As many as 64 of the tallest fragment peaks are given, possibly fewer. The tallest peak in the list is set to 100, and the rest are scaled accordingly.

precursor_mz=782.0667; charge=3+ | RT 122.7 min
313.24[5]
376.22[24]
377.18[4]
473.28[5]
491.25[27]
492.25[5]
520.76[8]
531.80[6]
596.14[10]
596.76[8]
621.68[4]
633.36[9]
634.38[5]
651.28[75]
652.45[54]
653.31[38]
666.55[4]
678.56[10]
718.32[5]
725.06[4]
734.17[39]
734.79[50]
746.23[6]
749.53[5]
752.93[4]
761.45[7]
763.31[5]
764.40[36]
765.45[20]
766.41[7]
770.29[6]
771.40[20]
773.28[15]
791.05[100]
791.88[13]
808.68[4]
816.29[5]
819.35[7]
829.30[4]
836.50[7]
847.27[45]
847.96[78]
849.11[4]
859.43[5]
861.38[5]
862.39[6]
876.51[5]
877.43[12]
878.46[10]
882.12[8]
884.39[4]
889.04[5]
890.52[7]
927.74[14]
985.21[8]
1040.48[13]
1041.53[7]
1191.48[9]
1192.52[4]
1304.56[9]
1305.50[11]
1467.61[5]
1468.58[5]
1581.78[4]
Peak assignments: [(376.22, "y1"), (491.25, "y2"), (651.28, "y3"), (764.40, "y4"), (877.43, "y5"), (1040.48, "y6"), (520.76, "y6^2"), (1468.58, "y10"), (763.31, "y11^2"), (718.32, "b5"), (819.35, "b6"), (876.51, "b7"), (531.80, "b9^2"), (1191.48, "b10"), (596.14, "b10^2"), (1304.56, "b11"), (1467.61, "b12"), (734.17, "b12^2"), (791.05, "b13^2"), (847.27, "b14^2"), (927.74, "b15^2"), (473.28, "y2-18"), (859.43, "y5-18"), (377.18, "y1 isotope"), (492.25, "y2 isotope"), (765.45, "y4 isotope"), (1041.53, "y6 isotope"), (1192.52, "b10 isotope")]
Putative peptide: [+229.1629]-TAGC[+57.0215]VTGGEEIYLLC[+57.0215]DK[+229.1629]
Match probability: 99%
Modified residues: a TMT 6/10/11-plex tag on the N-terminus, carbamidomethylation on C4, carbamidomethylation on C15 and a TMT 6/10/11-plex tag on K17
Mass error: -3.1 ppm
Intensity explained: 53%
Backbone bonds with an ion: 11 of 16
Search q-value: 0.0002
Protein: Nuclear factor NF-kappa-B p105 subunit (NFKB1, P19838)
Protein's organism: Homo sapiens
Order not shown by the fragments: T1-V5, G8-E9

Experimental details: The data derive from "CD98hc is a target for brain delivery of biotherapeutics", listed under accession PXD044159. The biological material was derived from Homo sapiens. The protease here was trypsin. Acquisition details: instrument Orbitrap Fusion, fragmentation CID. Fragment tolerance: 0.5 m/z.